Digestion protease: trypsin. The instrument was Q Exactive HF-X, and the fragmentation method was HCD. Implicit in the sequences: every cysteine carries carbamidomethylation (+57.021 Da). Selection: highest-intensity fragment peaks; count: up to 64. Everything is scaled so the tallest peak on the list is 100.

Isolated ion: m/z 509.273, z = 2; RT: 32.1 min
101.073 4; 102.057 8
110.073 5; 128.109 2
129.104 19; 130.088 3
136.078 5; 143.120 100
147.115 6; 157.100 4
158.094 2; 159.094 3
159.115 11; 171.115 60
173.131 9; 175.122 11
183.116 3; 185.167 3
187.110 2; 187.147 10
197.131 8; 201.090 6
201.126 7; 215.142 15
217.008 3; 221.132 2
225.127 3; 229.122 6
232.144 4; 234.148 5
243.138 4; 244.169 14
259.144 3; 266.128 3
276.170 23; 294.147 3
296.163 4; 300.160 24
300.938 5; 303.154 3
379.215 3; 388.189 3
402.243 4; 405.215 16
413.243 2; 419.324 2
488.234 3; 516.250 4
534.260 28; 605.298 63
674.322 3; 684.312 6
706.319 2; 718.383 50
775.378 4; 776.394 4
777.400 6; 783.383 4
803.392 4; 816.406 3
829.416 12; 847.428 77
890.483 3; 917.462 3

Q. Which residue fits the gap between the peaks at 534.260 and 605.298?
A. The distance between the peaks is 71.038, which fits the residue mass of alanine (A), 71.037.

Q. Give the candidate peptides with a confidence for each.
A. AVELAEETR
Probability correct: 99%

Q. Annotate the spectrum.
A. 175.122 y1, 276.170 y2, 405.215 y3, 534.260 y4, 605.298 y5, 303.154 y5²⁺, 718.383 y6, 847.428 y7, 171.115 b2, 300.160 b3, 413.243 b4, 158.094 y1-NH3, 259.144 y2-NH3, 388.189 y3-NH3, 516.250 y4-H2O, 294.147 y5-H2O²⁺, 829.416 y7-H2O, 143.120 a2, 201.090 int(AE), 201.126 int(VE-CO), 215.142 int(EL-CO), 225.127 int(EL-H2O), 229.122 int(VE), 243.138 int(EL), 102.057 imm E

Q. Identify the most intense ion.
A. The peak at m/z 143.120 is a2: the first 2 residues (AV), charge 1+, minus CO.

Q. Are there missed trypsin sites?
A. None present.

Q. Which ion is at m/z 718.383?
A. The m/z 718.383 peak is y6, meaning the last 6 residues (LAEETR), charge 1+.